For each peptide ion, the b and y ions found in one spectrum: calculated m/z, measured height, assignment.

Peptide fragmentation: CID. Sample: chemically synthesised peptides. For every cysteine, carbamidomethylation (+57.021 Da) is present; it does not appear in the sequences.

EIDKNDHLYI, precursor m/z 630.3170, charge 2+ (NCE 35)
243.134(6) "b2"
295.165(23) "y2"
358.161(5) "b3"
387.693(4) "y6(2+)"
408.249(2) "y3"
426.696(14) "b7(2+)"
451.740(3) "y7(2+)"
483.238(38) "b8(2+)"
486.256(9) "b4"
509.254(7) "y8(2+)"
545.308(6) "y4"
564.770(100) "b9(2+)"
565.796(39) "y9(2+)"
600.299(4) "b5"
660.335(2) "y5"
715.326(5) "b6"
774.378(9) "y6"
852.385(13) "b7"
902.473(8) "y7"
965.469(38) "b8"
1017.500(6) "y8"
1128.532(2) "b9"

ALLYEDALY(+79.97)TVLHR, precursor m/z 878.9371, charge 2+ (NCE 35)
298.213(8) "b3"
312.178(20) "y2"
425.262(23) "y3"
461.276(4) "b4"
491.250(2) "y7(2+)"
524.330(21) "y4"
526.768(4) "y8(2+)"
584.282(12) "y9(2+)"
590.318(4) "b5"
625.378(49) "y5"
648.803(15) "y10(2+)"
705.345(14) "b6"
730.334(100) "y11(2+)"
776.383(29) "b7"
786.877(65) "y12(2+)"
791.881(6) "b13(2+)"
843.419(18) "y13(2+)"
868.408(87) "y6"
889.467(2) "b8"
981.492(50) "y7"
1052.529(71) "y8"
1132.496(22) "b9"
1167.556(69) "y9"
1233.544(8) "b10"
1296.598(30) "y10"
1332.612(3) "b11"
1445.696(6) "b12"
1459.662(21) "y11"
1572.746(2) "y12"
1582.755(17) "b13"

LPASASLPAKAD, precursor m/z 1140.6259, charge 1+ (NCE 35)
333.177(1) "y3"
369.213(1) "b4"
440.250(3) "b5"
501.267(48) "y5"
527.282(11) "b6"
614.351(11) "y6"
640.366(38) "b7"
701.383(12) "y7"
772.420(9) "y8"
808.456(10) "b9"
859.452(27) "y9"
930.489(22) "y10"
936.551(38) "b10"
1007.588(100) "b11"
1027.542(9) "y11"

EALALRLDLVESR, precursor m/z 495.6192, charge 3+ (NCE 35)
175.119(4) "y1"
201.087(4) "b2"
245.635(15) "y4(2+)"
262.151(40) "y2"
302.177(16) "y5(2+)"
314.171(4) "b3"
359.690(4) "y6(2+)"
384.242(1) "b7(2+)"
385.208(34) "b4"
391.194(98) "y3"
416.232(8) "y7(2+)"
441.756(1) "b8(2+)"
490.262(46) "y4"
498.292(4) "b5"
547.832(6) "b10(2+)"
550.825(100) "y9(2+)"
586.343(47) "y10(2+)"
603.346(40) "y5"
612.353(4) "b11(2+)"
642.885(16) "y11(2+)"
678.404(2) "y12(2+)"
718.373(10) "y6"
831.457(6) "y7"

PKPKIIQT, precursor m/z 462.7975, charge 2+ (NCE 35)
226.155(36) "b2"
248.124(2) "y2"
361.208(2) "y3"
403.268(42) "b7(2+)"
414.271(3) "y7(2+)"
451.303(2) "b4"
564.387(3) "b5"
677.471(6) "b6"
699.440(100) "y6"
805.529(4) "b7"

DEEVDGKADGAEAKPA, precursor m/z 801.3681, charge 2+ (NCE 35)
245.077(12) "b2"
315.203(6) "y3"
374.119(30) "b3"
379.688(4) "y8(2+)"
386.240(14) "y4"
415.206(4) "y9(2+)"
473.188(10) "b4"
480.201(2) "b9(2+)"
507.764(4) "y11(2+)"
515.282(38) "y5"
544.231(8) "b11(2+)"
565.278(16) "y12(2+)"
586.320(10) "y6"
588.215(18) "b5"
614.812(20) "y13(2+)"
643.341(56) "y7"
644.270(36) "b13(2+)"
645.236(14) "b6"
679.333(40) "y14(2+)"
708.318(24) "b14(2+)"
743.855(100) "y15(2+)"
756.844(32) "b15(2+)"
758.368(30) "y8"
773.331(34) "b7"
829.405(28) "y9"
844.368(24) "b8"
957.500(4) "y10"
959.395(64) "b9"
1014.521(40) "y11"
1016.417(4) "b10"
1087.454(34) "b11"
1129.548(18) "y12"
1216.496(26) "b12"
1228.617(28) "y13"
1287.534(96) "b13"
1357.659(6) "y14"
1415.629(56) "b14"